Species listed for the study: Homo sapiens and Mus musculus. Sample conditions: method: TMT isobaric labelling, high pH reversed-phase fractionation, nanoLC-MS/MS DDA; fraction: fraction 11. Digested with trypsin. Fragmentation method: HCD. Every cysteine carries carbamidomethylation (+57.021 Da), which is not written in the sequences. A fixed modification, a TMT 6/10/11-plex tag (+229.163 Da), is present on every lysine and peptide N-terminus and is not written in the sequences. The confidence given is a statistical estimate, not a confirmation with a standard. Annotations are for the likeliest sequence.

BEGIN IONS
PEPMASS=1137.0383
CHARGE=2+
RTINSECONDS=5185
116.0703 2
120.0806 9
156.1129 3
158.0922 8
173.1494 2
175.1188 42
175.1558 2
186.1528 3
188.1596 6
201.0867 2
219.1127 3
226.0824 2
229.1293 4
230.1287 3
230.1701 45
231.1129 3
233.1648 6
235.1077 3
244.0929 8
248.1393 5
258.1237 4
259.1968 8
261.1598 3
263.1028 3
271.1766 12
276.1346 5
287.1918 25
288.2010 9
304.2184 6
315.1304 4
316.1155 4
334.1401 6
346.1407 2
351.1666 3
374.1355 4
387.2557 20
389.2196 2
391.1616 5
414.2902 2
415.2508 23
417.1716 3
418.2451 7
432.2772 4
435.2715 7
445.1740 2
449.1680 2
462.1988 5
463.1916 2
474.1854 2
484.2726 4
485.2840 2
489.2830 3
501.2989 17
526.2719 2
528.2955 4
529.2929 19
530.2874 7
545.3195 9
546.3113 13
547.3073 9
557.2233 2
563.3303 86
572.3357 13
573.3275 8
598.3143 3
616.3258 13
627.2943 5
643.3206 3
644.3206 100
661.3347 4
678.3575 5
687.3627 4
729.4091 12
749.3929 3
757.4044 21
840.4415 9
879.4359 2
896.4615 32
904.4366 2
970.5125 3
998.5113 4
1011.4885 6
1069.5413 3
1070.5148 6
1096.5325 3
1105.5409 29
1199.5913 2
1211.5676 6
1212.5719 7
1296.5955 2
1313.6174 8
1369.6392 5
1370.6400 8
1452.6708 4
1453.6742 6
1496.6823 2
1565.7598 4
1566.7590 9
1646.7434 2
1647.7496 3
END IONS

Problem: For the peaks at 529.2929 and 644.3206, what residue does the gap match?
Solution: That is a gap of 115.0277, so it matches aspartate (D) (residue mass 115.0269).

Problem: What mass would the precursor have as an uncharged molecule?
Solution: 2272.062 Da, the result of (m/z minus 1.00728) times 2.

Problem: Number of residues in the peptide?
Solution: 18 amino acid residues.

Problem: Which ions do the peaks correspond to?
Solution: 175.12 (y1 +R), 288.20 (y2 +L), 435.27 (y3 +F), 563.33 (y4 +Q), 678.36 (y5 +D), 749.39 (y6 +A), 896.46 (y7 +F), 1011.49 (y8 +D), 1211.57 (y10 +AE), 1369.64 (y12 +GT), 287.19 (b1 +G), 415.25 (b2 +Q), 529.29 (b3 +N), 644.32 (b4 +D), 757.40 (b5 +L), 904.44 (b6 +M(+15.99)), 158.09 (y1-NH3), 271.18 (y2-NH3), 418.25 (y3-NH3), 545.32 (y4-H2O), 661.33 (y5-NH3), 879.44 (y7-NH3), 1452.67 (y13-CH4SO), 1565.76 (y14-CH4SO), 627.29 (b4-NH3), 840.44 (b6-CH4SO), 998.51 (b8-CH4SO), 1069.54 (b9-CH4SO), 1313.62 (b11-CH4SO), 1646.74 (b14-CH4SO), 259.20 (a1), 387.26 (a2), 501.30 (a3), 616.33 (a4), 729.41 (a5), 201.09 (internal AE), 219.11 (internal FA), 233.16 (internal FL-CO), 235.11 (internal DF-CO), 244.09 (internal DQ), 248.14 (internal QF-CO), 261.16 (internal FL), 263.10 (internal DF), 276.13 (internal QF), 315.13 (internal ADQ), 316.12 (internal AED), 334.14 (internal DFA), 389.22 (internal QFL), 391.16 (internal DQF), 449.17 (internal DFAD), 462.20 (internal FADQ), 120.08 (immonium F), 230.17 (intact tag), 1212.57 (y10 13C), 1453.67 (y13-CH4SO 13C), 1647.75 (b14-CH4SO 13C)

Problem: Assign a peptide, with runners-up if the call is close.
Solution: GQNDLM(+15.99)GTAEDFADQFLR (near certain)